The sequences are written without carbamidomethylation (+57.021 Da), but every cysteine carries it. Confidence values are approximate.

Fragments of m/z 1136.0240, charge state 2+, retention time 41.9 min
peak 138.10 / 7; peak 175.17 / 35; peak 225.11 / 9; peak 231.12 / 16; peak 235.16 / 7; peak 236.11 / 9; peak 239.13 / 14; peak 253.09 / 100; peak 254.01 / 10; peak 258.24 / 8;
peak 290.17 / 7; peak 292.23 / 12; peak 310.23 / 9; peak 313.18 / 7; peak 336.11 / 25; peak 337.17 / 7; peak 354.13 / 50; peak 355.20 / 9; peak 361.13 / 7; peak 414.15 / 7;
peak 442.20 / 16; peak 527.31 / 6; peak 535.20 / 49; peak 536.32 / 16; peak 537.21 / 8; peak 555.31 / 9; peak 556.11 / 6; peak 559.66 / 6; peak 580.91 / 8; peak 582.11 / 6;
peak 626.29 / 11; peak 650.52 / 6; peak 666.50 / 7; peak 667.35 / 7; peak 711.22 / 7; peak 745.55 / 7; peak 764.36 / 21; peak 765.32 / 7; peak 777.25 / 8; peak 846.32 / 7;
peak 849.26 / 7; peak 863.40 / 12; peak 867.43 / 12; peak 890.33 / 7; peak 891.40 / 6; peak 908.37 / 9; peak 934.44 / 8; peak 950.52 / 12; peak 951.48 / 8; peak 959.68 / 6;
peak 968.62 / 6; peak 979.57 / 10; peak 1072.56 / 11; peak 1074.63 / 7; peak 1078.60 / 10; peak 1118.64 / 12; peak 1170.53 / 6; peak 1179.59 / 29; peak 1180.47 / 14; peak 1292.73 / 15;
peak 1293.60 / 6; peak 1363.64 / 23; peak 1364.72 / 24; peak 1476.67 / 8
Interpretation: DHTPSQELALTQSVGGDSSADR
Estimated confidence: 99%
Could also be: nothing close
Modifications: none; Calculated monoisotopic mass: 2270.0411 Da; Mass error: -3.4 ppm; Share of listed intensity explained: 69%; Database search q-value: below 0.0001; Protein match: N(6)-adenosine-methyltransferase catalytic subunit METTL3 (METTL3, Q86U44); Protein positions: 346-367; Taxon: Homo sapiens
Peaks accounted for: y1 (175.17); y2 (290.17); y3 (361.13); y5 (535.20); y6 (650.52); y8 (764.36); y9 (863.40); y10 (950.52); y12 (1179.59); y13 (1292.73); y14 (1363.64); y15 (1476.67); y17++ (867.43); y19++ (959.68); b2 (253.09); b3 (354.13); b6 (666.50); b8 (908.37); b9 (979.57); y9-NH3 (846.32); b2-H2O (235.16); b2-NH3 (236.11); b3-H2O (336.11); b7-H2O (777.25); b8-H2O (890.33); b10-H2O (1074.63); a2 (225.11); y11 or y21++ (1078.60); b3 isotope (355.20); y5 isotope (536.32); y8 isotope (765.32); y12 isotope (1180.47); y13 isotope (1293.60); y14 isotope (1364.72)

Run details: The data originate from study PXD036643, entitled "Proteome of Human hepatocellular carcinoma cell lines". Organism: Homo sapiens. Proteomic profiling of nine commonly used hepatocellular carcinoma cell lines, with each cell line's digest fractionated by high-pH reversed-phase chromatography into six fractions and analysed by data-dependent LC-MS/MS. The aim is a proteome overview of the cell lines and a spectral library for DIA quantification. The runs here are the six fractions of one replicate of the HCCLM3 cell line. Conditions of this sample: run type: fraction series; strain: HCCLM3; material: cultured cells; health: hepatocellular carcinoma; medium: DMEM with 10% fetal bovine serum; extract: whole-cell lysate tryptic peptides, high-pH reversed-phase fractionated; fraction: 2. Proteolysis: trypsin. Acquisition details: instrument Q Exactive HF, fragmentation HCD. Expect fragment mass errors of up to 0.5 m/z.